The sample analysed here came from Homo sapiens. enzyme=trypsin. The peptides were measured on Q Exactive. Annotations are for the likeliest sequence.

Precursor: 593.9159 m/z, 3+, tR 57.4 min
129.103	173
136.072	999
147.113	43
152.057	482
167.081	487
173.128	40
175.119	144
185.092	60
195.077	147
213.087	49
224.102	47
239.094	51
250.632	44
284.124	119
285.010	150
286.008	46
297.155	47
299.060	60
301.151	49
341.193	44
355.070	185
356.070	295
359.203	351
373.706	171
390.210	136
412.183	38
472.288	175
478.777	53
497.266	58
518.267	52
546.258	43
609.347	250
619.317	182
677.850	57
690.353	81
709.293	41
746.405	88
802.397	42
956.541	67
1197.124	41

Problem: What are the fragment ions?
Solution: y1 +R 175.119, y4 +SGA 390.210, y5 +Q 518.267, y6 +T 619.317, y7 +A 690.353, b2 +DP 213.087, b3 +A 284.124, b4 +Q 412.183, y5-H2O^2 250.632, b2-H2O 195.077, b7-H3PO4 709.293, a2 185.092, internal PAQ 297.155, internal ATQ 301.151

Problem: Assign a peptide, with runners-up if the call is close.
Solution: DPAQPMS(ph)PGEATQSGAR (99%)

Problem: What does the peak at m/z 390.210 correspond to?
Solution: You are looking at y4 at m/z 390.210, which corresponds to the last 4 residues (SGAR), charge 1+.